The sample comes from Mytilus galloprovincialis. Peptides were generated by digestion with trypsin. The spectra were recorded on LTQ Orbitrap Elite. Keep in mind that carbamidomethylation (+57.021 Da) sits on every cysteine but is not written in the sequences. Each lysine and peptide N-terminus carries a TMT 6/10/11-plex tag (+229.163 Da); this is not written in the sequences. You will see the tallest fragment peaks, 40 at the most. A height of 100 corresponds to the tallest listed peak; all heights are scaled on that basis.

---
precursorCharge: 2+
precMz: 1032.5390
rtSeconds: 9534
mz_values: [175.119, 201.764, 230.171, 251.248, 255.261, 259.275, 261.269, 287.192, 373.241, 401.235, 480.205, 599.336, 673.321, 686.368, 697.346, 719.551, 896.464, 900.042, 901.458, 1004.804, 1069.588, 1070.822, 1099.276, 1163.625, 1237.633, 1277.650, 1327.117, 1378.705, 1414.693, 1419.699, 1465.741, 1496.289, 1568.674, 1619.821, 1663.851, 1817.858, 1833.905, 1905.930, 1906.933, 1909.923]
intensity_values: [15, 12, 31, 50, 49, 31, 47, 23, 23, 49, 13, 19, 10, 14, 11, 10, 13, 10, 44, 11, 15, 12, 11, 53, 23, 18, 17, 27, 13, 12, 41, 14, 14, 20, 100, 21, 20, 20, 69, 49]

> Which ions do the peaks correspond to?
175.119 = y1; 896.464 = y7; 1163.625 = y10; 1378.705 = y12; 1465.741 = y13; 1663.851 = y15; 287.192 = b1; 401.235 = b2; 599.336 = b4; 686.368 = b5; 901.458 = b7; 1237.633 = b11-H2O; 373.241 = a2; 230.171 = whole tag

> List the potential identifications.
{"GNPTSTNPVASIYAWTR": 0.99}